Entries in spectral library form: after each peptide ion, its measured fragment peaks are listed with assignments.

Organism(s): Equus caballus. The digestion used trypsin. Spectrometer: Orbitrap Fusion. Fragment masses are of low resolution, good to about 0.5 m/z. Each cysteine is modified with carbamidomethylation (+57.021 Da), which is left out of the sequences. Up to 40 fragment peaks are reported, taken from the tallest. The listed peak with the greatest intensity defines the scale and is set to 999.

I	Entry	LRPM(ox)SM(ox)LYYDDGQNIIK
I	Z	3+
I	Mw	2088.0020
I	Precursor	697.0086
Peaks
431.31; 102 "b7++"
513.01; 646 "b8++"
514.00; 96
533.41; 183 "y9++"
594.51; 566 "b9++"
595.43; 151
615.05; 126 "y10++"
616.03; 126
638.21; 176
651.57; 204
652.43; 207
661.34; 153
664.62; 178
672.35; 195 "y6"
673.45; 101 "y6 iso1"
675.85; 106
678.36; 126
679.35; 999
680.41; 326
681.60; 129
683.06; 99
684.21; 179
685.71; 630
687.55; 106
688.41; 357
690.78; 152
709.84; 96
787.48; 136 "y7"
802.06; 134 "b13++"
831.56; 107
869.17; 865
902.53; 348 "y8"
903.54; 120 "y8 iso1"
910.56; 108 "y15++"
915.67; 370 "b15++"
916.53; 99
972.20; 519 "b16++"
973.06; 260
1065.56; 318 "y9"
1066.62; 169 "y9 iso1"
Chance of being right: 0.99